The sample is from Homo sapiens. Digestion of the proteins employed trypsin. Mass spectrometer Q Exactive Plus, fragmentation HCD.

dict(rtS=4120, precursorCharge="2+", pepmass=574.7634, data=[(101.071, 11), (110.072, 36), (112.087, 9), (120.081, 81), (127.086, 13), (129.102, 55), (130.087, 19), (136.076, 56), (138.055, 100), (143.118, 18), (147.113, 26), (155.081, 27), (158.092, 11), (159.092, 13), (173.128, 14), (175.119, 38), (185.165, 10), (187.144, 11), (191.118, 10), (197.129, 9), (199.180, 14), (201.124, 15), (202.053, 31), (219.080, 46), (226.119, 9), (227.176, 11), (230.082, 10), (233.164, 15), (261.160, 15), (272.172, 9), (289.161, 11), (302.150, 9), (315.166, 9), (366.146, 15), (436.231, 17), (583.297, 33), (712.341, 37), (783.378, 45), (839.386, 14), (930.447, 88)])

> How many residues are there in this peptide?
The peptide is 10 residues long.

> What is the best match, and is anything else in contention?
AM[+15.9949]FAEFFGGR, 0.99

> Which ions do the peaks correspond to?
y1 = 175.119 | y3 = 289.161 | y4 = 436.231 | y5 = 583.297 | y6 = 712.341 | y7 = 783.378 | y8 = 930.447 | b2 = 219.080 | b3 = 366.146 | y1-NH3 = 158.092 | b2-CH4SO = 155.081 | b3-CH4SO = 302.150 | immonium R-NH3 = 112.087 | immonium F = 120.081

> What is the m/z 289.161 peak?
The peak at m/z 289.161 is the ion y3, which here means the last 3 residues (GGR), charge 1+.

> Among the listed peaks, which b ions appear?
b2 and b3.

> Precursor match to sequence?
The m/z should be 574.7633 in theory, so the error is +0.2 ppm.

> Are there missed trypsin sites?
No missed cleavages.